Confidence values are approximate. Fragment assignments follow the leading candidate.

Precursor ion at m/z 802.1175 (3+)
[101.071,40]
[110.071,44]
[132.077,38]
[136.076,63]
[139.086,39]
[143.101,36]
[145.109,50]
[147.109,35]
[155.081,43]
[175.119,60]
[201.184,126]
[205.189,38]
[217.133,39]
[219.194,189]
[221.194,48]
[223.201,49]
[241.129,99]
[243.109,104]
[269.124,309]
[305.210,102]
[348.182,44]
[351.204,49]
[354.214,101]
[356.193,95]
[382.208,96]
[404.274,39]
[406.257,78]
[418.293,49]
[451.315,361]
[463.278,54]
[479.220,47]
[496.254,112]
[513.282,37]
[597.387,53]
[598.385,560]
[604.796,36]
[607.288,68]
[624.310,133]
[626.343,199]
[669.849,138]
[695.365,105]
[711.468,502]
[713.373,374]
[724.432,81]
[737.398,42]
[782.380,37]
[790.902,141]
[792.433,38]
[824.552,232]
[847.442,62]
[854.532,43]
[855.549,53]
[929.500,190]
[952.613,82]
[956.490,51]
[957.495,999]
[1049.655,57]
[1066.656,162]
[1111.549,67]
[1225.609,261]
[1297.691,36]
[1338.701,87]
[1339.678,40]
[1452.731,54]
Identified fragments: 101.071 immonium Q | 136.076 immonium Y | 155.081 int. PG | 243.109 int. NQ | 269.124 int. PGN | 305.210 tag ion | 356.193 int. INQ | 382.208 int. PGNI | 404.274 y4-NH3++ | 406.257 b1 | 451.315 y1 | 463.278 b2 | 598.385 y2 | 624.310 int. PGNINQ | 626.343 b3 | 695.365 b4-H2O | 711.468 y3 | 713.373 b4 | 724.432 y10++ | 824.552 y4 | 929.500 a6 | 952.613 y5 | 957.495 b6 | 1066.656 y6 | 1225.609 b9 | 1338.701 b10 | 1452.731 b11
Top hit: (+304.21)-TGYSPFPGNINQLLFK(+304.21)
Conf.: firm, 99%
Also possible: none
Mods: an iTRAQ 8-plex tag on the N-terminus and an iTRAQ 8-plex tag on K16; Formula: C99[13C]14H174N26[15N]2O29; Precursor error: -4.4 ppm; Share of listed intensity explained: 70%; Bond coverage: 12 of 15; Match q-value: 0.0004; From protein: UTP-monosaccharide-1-phosphate uridylyltransferase (PHATRDRAFT_54493, B7FZ25); Protein's organism: Phaeodactylum tricornutum; Precursor neutral mass: 2403.331 Da; Order not fixed by the main ion series: P5-F6, P7-N9

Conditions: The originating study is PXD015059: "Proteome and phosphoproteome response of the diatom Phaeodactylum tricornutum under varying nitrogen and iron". The sample was taken from Phaeodactylum tricornutum. Conditions of this sample: material: cells. Protein digestion was performed with trypsin. What were the spectra measured on? LTQ Orbitrap Velos.